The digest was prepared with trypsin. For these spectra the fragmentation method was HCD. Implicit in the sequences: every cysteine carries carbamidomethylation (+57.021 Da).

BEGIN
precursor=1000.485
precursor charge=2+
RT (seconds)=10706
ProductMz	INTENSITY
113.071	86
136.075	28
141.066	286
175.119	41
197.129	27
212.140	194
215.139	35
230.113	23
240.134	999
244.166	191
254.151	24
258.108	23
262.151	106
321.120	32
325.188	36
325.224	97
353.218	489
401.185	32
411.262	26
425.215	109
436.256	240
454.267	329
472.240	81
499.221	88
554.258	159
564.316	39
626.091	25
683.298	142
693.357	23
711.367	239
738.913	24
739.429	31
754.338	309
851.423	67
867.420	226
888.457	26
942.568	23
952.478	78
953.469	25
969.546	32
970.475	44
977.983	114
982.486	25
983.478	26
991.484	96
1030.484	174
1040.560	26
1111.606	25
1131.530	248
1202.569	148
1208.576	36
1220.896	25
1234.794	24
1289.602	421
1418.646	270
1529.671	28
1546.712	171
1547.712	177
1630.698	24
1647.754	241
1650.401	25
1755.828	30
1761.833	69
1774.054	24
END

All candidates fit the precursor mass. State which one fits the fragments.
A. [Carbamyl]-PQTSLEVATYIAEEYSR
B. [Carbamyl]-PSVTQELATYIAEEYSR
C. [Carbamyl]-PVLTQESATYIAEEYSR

Final answer: C, [Carbamyl]-PVLTQESATYIAEEYSR.

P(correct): 0.99
Marked peaks: [(113.071, "a1"), (136.075, "imm Y"), (141.066, "b1"), (175.119, "y1"), (197.129, "internal-LT-H2O"), (212.140, "a2"), (215.139, "internal-LT"), (230.113, "internal-TQ"), (240.134, "b2"), (258.108, "internal-QE"), (262.151, "y2"), (325.224, "a3"), (353.218, "b3"), (425.215, "y3"), (436.256, "b4-H2O"), (454.267, "b4"), (472.240, "internal-LTQE"), (554.258, "y4"), (564.316, "b5-H2O"), (683.298, "y5"), (693.357, "b6-H2O"), (711.367, "b6"), (754.338, "y6"), (851.423, "b8-H2O"), (867.420, "y7"), (952.478, "b9-H2O"), (991.484, "precursor-H2O++"), (1030.484, "y8"), (1131.530, "y9"), (1202.569, "y10"), (1289.602, "y11"), (1418.646, "y12"), (1529.671, "y13-NH3"), (1546.712, "y13"), (1547.712, "y13 iso1"), (1647.754, "y14")]